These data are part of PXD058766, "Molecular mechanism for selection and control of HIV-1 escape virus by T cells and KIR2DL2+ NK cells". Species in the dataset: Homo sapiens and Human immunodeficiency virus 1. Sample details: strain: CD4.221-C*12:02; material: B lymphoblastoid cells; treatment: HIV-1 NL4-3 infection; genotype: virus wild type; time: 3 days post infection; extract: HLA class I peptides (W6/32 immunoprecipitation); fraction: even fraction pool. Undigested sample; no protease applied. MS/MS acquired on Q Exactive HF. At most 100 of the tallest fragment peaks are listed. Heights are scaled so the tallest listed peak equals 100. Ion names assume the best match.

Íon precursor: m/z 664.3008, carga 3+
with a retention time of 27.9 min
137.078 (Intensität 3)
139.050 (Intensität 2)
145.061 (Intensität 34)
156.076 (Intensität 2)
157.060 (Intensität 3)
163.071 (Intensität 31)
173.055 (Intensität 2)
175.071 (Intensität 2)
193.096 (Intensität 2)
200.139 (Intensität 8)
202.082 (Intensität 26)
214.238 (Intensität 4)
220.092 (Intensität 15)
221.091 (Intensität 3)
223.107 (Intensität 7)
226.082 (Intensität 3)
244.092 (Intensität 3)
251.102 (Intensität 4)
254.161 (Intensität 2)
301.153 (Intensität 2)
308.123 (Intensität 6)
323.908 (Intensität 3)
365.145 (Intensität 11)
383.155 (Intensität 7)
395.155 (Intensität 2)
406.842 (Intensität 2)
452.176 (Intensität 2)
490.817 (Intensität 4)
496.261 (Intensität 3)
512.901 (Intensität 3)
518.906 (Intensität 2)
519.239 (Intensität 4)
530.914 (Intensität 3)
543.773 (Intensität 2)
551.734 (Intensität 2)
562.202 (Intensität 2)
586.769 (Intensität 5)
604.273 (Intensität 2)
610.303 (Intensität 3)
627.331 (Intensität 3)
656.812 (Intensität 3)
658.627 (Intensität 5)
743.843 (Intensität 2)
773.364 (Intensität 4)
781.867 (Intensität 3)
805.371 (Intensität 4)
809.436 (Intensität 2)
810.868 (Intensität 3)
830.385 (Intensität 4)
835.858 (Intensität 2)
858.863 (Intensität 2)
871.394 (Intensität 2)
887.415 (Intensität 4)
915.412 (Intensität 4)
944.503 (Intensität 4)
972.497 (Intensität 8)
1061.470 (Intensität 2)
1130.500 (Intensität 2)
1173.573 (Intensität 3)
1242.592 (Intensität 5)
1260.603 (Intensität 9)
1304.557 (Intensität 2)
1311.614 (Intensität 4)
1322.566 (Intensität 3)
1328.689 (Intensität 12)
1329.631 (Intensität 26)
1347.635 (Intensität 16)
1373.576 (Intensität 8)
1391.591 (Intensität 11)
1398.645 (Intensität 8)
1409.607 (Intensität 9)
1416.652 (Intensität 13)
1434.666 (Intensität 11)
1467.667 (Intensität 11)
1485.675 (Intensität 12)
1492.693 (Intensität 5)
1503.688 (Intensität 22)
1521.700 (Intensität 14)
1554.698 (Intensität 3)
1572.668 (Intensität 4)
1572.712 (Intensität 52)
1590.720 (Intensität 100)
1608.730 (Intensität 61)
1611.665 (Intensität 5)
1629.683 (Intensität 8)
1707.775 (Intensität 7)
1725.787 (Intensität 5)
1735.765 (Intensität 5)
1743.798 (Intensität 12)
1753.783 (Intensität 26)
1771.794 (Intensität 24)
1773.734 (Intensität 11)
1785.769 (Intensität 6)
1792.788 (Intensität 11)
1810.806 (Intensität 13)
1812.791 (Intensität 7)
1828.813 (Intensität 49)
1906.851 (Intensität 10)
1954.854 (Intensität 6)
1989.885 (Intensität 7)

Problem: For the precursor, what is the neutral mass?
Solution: Take the m/z, subtract 1.00728, multiply what remains by 3, and you get 1989.881 Da.

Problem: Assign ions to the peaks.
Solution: b17-H2O = 1590.72, b17 = 1608.73, b19 = 1828.81, y2-H2O = 145.06, y2 = 163.07, b14-H2O = 1329.63, b18-H2O = 1753.78, y3-H2O = 202.08, b18 = 1771.79, b16-H2O = 1503.69, b14 = 1347.64, y3 = 220.09, b16 = 1521.70, b15-H2O = 1416.65, b19-H2O = 1810.81, a18 = 1743.80, b15 = 1434.67, y19-H2O = 1773.73, y4-H2O = 365.15, b13 = 1260.60, b2 = 200.14, b9 = 972.50, SY-CO internal = 223.11, y4 = 383.16, SYG internal = 308.12, p-NH3^3+ = 658.63, b13-H2O = 1242.59, SY internal = 251.10, a9 = 944.50, b12 = 1173.57, PRNQGG internal = 610.30, GY internal = 221.09, PRNQ internal = 496.26, SS-H2O internal = 157.06, b11^2+ = 543.77, y5-H2O = 452.18, SSYG internal = 395.16, b8 = 809.44, PR internal = 254.16, SS internal = 175.07, GY-CO internal = 193.10

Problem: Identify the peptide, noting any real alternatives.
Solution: AKPRNQGGYGGSSSSSSYGSG 0.99

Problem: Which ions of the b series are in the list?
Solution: b2, b8, b9, b11, b12, b13, b14, b15, b16, b17, b18 and b19.

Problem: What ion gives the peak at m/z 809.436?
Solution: m/z 809.436 is labelled b8, which refers to the first 8 residues (AKPRNQGG), charge 1+.

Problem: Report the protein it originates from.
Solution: Heterogeneous nuclear ribonucleoprotein A1 (HNRNPA1, P09651, Homo sapiens), residues 349 to 369 (not unique: other genes encoding it, 1).

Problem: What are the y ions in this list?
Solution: y2, y3 and y4.